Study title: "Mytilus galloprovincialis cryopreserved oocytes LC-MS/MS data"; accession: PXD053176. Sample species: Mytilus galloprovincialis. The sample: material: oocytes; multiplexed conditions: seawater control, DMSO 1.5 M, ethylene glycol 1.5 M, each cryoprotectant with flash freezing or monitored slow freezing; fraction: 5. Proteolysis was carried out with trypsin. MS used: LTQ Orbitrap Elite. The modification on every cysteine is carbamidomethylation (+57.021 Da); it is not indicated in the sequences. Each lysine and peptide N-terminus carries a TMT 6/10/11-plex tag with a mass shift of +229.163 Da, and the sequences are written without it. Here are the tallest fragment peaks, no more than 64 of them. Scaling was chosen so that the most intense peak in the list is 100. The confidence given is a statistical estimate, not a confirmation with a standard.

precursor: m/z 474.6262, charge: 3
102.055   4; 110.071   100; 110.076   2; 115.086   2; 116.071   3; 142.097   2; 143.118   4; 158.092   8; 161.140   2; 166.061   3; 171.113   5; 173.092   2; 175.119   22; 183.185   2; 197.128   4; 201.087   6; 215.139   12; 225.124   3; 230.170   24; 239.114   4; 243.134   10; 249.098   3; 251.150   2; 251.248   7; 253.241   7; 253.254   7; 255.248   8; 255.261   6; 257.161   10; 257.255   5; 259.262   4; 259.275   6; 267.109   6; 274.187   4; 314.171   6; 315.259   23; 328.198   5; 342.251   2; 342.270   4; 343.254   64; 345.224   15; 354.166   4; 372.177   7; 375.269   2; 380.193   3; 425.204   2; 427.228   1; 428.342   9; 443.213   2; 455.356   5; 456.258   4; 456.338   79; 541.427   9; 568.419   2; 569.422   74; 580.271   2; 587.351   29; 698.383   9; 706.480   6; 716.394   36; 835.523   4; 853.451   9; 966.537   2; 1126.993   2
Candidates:
- IILHEIEAVR (near certain)
Molecular formula: C62[13C]4H113N16[15N]O17; Calculated monoisotopic mass: 1420.8605 Da; Backbone bonds with an ion: 8 of 9; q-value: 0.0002; Observed mass: 1420.857 Da; Stretches of unproven order: I6-E7
Peaks accounted for: 102.055 (Imm-E) | 110.071 (Imm-H) | 143.118 (int(AV-CO)) | 158.092 (y1-NH3) | 171.113 (int(AV)) | 173.092 (int(EA-CO)) | 175.119 (y1) | 201.087 (int(EA)) | 215.139 (int(EI-CO)) | 225.124 (int(EI-H2O)) | 230.170 (tag ion) | 239.114 (int(HE-CO)) | 243.134 (int(EI)) | 249.098 (int(HE-H2O)) | 251.150 (int(LH)) | 257.161 (y2-NH3) | 267.109 (int(HE)) | 274.187 (y2) | 314.171 (int(IEA)) | 315.259 (a1) | 328.198 (y3-NH3) | 343.254 (b1) | 345.224 (y3) | 354.166 (int(EIE-H2O)) | 372.177 (int(EIE)) | 380.193 (int(LHE)) | 427.228 (y7++) | 428.342 (a2) | 443.213 (int(EIEA)) | 456.258 (y4-H2O) | 456.338 (b2) | 541.427 (a3) | 569.422 (b3) | 587.351 (y5) | 698.383 (y6-H2O) | 706.480 (b4) | 716.394 (y6) | 835.523 (b5) | 853.451 (y7) | 966.537 (y8)